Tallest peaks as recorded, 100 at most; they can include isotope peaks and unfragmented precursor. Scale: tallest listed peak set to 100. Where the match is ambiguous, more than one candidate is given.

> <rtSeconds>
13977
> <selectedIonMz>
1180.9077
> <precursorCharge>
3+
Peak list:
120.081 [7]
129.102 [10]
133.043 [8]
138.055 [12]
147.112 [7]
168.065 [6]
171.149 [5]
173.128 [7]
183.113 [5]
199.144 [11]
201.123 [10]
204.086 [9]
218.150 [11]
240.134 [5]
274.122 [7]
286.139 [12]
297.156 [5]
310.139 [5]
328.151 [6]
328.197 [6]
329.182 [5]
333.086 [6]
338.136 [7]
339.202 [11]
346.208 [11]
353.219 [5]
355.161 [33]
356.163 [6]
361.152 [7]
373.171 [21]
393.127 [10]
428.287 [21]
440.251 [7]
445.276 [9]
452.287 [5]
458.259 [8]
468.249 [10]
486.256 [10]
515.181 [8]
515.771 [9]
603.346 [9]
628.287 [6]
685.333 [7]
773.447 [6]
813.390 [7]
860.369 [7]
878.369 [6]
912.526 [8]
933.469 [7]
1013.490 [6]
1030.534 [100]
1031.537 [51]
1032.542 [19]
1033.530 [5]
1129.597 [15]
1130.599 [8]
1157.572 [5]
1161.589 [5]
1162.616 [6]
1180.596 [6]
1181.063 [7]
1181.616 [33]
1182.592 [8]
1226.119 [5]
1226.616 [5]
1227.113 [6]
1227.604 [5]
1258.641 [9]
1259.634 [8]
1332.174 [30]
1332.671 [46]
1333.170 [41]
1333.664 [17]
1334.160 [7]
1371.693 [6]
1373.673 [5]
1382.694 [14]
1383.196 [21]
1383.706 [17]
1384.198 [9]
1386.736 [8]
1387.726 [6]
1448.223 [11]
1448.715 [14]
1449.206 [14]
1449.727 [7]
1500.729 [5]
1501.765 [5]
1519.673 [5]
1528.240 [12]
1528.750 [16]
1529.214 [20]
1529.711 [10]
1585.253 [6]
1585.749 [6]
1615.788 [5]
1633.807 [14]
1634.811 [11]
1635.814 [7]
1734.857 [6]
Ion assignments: y1 +K at 147.112; y2 +A at 218.150; y3 +Q at 346.208; y4 +V at 445.276; y6 +SA at 603.346; y8 +GL at 773.447; y9 +C[Carbamidomethyl] at 933.469; y10 +P at 1030.534; y10++ at 515.771; y11 +V at 1129.597; y12 +E at 1258.641; y15 +DEL at 1615.788; y21++ at 1161.589; y22++ +E at 1226.119; y24++ +PD at 1332.174; y25++ +T at 1382.694; y26++ +M at 1448.223; y27++ +C[Carbamidomethyl] at 1528.240; b3 +GDL at 286.139; b4 +S at 373.171; b5 +L at 486.256; b8 +C[Carbamidomethyl]MT at 878.369; y1-H2O at 129.102; y2-NH3 at 201.123; y3-H2O at 328.197; y3-NH3 at 329.182; y10-NH3 at 1013.490; y25-H2O++ at 1373.673; b4-H2O at 355.161; b5-H2O at 468.249; b8-H2O at 860.369; a5 at 458.259; int LC[Carbamidomethyl] at 274.122; int SLC[Carbamidomethyl] at 361.152; int C[Carbamidomethyl]MT at 393.127; immonium C(cam) at 133.043; b4-H2O 13C at 356.163; y10 13C at 1031.537; y10 13C2 at 1032.542; y11 13C at 1130.599; y22++ 13C at 1226.616; y22++ 13C2 at 1227.113; y22++ 13C3 at 1227.604; y12 13C at 1259.634; y24++ 13C at 1332.671; y24++ 13C2 at 1333.170; y24++ 13C3 at 1333.664; y25++ 13C at 1383.196; y25++ 13C2 at 1383.706; y25++ 13C3 at 1384.198; y26++ 13C at 1448.715; y26++ 13C2 at 1449.206; y27++ 13C at 1528.750
Best candidate: GDLSLC[Carbamidomethyl]MTPDEIQSHLKDELEVPC[Carbamidomethyl]GLSAVQAK (near certain, 99%)
Modified residues: carbamidomethylation on C6 and carbamidomethylation on C24
Theoretical neutral mass: 3539.6946 Da
Share of listed intensity explained: 66%
Backbone bonds with an ion: 19 of 31
Protein: Cilia- and flagella-associated protein 161 (CFAP161, Q6P656)
Order not shown by the fragments: G1-L3, P9-D10, I12-K17, D18-L20, G25-L26, S27-A28

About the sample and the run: Sampled organism(s): Homo sapiens. Conditions of this sample: material: ejaculated spermatozoa. The proteins underwent trypsin digestion. Dissociation method: HCD.